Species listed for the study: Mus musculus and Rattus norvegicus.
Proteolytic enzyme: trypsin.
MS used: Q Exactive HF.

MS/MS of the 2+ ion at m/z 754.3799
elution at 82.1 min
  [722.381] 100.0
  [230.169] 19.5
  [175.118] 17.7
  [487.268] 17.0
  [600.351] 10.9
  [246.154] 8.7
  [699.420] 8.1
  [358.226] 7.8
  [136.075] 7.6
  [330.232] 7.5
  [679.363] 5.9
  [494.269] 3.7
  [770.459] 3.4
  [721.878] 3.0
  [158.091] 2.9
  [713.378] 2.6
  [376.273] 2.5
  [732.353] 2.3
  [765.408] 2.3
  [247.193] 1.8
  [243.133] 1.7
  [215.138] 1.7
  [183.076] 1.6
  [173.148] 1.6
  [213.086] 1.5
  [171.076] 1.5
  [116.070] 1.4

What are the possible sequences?
  [TMT6plex]-QELVASM[Oxidation]EEAR, firm, 99%

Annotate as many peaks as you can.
{"prec-CH4SO++": 722.381, "cleaved tag": 230.169, "y1": 175.118, "b2": 487.268, "b3": 600.351, "y2": 246.154, "b4": 699.420, "b1": 358.226, "a1": 330.232, "b5": 770.459, "y1-NH3": 158.091}

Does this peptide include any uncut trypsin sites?
The peptide contains none.